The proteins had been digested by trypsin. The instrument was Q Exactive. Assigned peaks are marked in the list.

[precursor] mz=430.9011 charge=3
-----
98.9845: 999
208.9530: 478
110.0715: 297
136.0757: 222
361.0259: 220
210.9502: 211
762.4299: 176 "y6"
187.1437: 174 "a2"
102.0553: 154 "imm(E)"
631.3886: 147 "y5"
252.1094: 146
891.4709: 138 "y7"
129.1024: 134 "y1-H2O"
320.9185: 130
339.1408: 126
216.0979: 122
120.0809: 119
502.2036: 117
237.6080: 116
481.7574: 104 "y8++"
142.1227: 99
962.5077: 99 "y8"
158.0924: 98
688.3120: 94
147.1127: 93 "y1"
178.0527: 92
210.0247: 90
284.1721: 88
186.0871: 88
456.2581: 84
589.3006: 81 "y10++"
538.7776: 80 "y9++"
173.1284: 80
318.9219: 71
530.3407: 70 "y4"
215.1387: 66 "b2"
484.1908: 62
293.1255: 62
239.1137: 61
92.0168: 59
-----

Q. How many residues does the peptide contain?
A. 11 amino acid residues.

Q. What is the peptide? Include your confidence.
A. LTNAEMTNLRK
Est. probability: 99%

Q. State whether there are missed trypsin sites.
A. 1, on the C-terminal side of R10.

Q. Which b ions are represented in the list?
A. b2.

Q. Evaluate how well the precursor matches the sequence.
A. A theoretical m/z of 430.8993 puts the error at +4.1 ppm.

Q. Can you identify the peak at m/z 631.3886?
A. m/z 631.3886 represents y5, namely the last 5 residues (TNLRK), charge 1+.